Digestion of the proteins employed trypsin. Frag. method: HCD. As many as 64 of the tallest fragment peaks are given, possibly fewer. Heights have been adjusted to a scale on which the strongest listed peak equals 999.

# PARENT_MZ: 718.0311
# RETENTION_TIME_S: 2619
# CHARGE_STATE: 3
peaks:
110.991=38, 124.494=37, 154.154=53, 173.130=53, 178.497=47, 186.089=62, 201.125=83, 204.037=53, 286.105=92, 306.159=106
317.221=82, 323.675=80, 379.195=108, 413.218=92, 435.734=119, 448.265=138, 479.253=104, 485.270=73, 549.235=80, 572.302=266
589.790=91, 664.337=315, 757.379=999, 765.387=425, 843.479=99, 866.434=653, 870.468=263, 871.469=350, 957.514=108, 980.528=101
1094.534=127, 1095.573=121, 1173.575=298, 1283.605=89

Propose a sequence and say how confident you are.
RAWASGQLSTDITTSEMGLK (99%)

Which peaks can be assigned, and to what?
* 173.130 = int. LS-28
* 186.089 = int. GQ
* 201.125 = int. LS
* 306.159 = b_6-18^2
* 317.221 = y_3
* 379.195 = b_7^2
* 435.734 = b_8^2
* 448.265 = y_4
* 479.253 = b_9^2
* 485.270 = b_4
* 572.302 = b_5
* 589.790 = y_11-17^2
* 664.337 = y_6
* 757.379 = b_7
* 765.387 = y_7
* 866.434 = y_8
* 870.468 = b_8
* 957.514 = b_9
* 1094.534 = y_10
* 1173.575 = b_11

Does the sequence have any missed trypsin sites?
1, after R1.

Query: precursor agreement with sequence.
The mass error is +3.9 ppm, as the calculated m/z is 718.0283.